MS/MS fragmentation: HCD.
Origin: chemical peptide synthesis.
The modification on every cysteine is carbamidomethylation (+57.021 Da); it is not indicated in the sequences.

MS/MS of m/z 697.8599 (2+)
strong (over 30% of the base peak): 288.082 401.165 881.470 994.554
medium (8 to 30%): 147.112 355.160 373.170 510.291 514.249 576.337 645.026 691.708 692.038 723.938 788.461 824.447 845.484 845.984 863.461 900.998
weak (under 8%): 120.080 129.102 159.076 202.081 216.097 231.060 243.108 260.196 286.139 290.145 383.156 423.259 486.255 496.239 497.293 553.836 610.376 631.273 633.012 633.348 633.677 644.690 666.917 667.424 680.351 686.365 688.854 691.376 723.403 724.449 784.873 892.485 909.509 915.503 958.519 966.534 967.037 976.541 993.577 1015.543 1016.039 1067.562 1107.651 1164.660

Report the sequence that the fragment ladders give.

Charge 2+ and m/z 697.8599 put the neutral mass of the precursor at 1393.705 Da.

From the C-terminus, the y series, with water plus one proton (19.018) as its origin:
y1 147.112: +128.094 = K
y2 260.196: +113.084 = L/I
y3 423.259: +163.063 = Y
y4 510.291: +87.032 = S
y6 723.403: +213.112 = a gap that may be G + R, or N + V (this step gives no order)
y7 824.447: +101.044 = T
y8 881.470: +57.023 = G
y9 994.554: +113.084 = L/I
y11 1164.660: +170.106 = a gap that may be A + V, or G + L/I (this step gives no order)
Mass difference, last y ion to MH+: 230.05 = possibly D + D

b ladder as read from the N-terminus, with a proton (1.007) as the base:
b2 231.060: +230.053 = possibly D + D
b3 288.082: +57.022 = G
b4 401.165: +113.083 = L/I
b5 514.249: +113.084 = L/I

These singly charged ions give only part of the sequence: [gap 230.053]GLLGT[gap 213.112]SYLK. Leu and Ile weigh the same, so both are written L.

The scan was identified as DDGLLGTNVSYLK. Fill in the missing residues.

DD accounts for the 230.053 gap (calc. 230.054).
NV accounts for the 213.112 gap (calc. 213.111).
Its calculated mass is 1393.709 Da, and the precursor gives 1393.705.

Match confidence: 0.99
Annotation:
mz,ion
129.102,y1-H2O
147.112,y1
159.076,internal GT
216.097,internal TN
231.060,b2
260.196,y2
286.139,internal DGL
288.082,b3
373.170,a4
383.156,b4-H2O
401.165,b4
423.259,y3
486.255,a5
496.239,b5-H2O
510.291,y4
514.249,b5
688.854,precursor-H2O^2+
723.403,y6
824.447,y7
863.461,y8-H2O
881.470,y8
976.541,y9-H2O
994.554,y9
1164.660,y11